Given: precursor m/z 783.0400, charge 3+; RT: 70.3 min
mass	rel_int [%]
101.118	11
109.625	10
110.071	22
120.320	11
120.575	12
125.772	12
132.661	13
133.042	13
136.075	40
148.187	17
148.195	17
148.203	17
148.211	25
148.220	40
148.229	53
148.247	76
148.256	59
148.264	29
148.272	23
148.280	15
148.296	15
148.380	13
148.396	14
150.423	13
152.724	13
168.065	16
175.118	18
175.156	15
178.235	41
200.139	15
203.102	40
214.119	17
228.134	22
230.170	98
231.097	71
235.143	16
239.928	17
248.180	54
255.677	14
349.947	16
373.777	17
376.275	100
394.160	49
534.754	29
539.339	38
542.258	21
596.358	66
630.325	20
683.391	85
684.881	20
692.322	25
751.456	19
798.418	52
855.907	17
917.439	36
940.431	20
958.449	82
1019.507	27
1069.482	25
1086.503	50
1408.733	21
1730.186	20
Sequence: TEYVQAENVNIQC[+57.0215]DSGYK[+229.1629] (prob. 99%)
Modifications: carbamidomethylation on C13 and a TMT 6/10/11-plex tag on K18 | Calculated monoisotopic mass: 2346.1001 Da | Mass error: -0.8 ppm | Bond coverage: 10 of 17 | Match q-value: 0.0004 | Source protein: Sushi domain-containing protein (A0ABI7W889) | Position in protein: 104-121 | Taxon: Felis catus | Precursor neutral mass: 2346.098 Da
Fragment assignments: 376.275 = y1+, 230.170 = intact tag, 683.391 = y4+, 958.449 = y6+, 231.097 = b2+, 596.358 = y3+, 798.418 = y5+, 1086.503 = y7+, 394.160 = b3+, 136.075 = Imm-Y, 203.102 = a2+, 539.339 = y2+, 534.754 = y7-H2O++, 1069.482 = y7-NH3+, 692.322 = b6+, 228.134 = int VQ, 940.431 = y6-H2O+, 214.119 = int NV, 200.139 = int VQ-CO, 133.042 = Imm-C(cam)

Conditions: This sample is of Felis catus origin. Tissue bead-beaten in RIPA, spiked with beta-lactoglobulin, reduced, alkylated, acetone precipitated, trypsin/Lys-C digested, TMT 6-plex labelled, pooled, RP and SCX cleaned; nanoLC-MS/MS on Orbitrap Fusion Lumos, three injections per TMT set. Recorded for this sample: material: kidney cortex. Digestion was done with trypsin. The mass spectrometer was Orbitrap Fusion Lumos.